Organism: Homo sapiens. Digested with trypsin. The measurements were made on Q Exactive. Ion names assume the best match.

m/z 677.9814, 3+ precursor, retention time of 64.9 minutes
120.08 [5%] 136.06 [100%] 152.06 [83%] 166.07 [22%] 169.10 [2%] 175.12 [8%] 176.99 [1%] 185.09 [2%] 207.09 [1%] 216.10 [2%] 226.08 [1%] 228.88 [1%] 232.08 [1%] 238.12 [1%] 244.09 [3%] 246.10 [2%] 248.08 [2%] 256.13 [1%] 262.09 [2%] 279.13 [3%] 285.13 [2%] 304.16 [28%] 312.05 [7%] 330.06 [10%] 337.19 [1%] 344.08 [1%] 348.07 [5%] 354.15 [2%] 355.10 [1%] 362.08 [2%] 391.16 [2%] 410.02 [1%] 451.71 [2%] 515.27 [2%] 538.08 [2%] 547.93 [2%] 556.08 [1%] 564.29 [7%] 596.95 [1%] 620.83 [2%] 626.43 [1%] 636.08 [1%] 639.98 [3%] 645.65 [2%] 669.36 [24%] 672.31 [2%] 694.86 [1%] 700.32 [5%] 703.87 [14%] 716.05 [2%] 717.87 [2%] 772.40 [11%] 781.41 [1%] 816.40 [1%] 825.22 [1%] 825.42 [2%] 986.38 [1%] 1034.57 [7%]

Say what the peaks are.
120.08 immonium F; 175.12 y1; 216.10 a2; 226.08 b2-H2O; 244.09 b2; 304.16 y2; 391.16 b3; 547.93 y14³⁺; 564.29 y10²⁺; 596.95 y15³⁺; 669.36 y12²⁺; 672.31 precursor-NH3³⁺; 700.32 y6; 703.87 y13-H3PO4²⁺; 772.40 y14-H3PO4²⁺

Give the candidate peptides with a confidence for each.
1) NEFHS[+79.9663]PIGLTRPSPDER, 0.99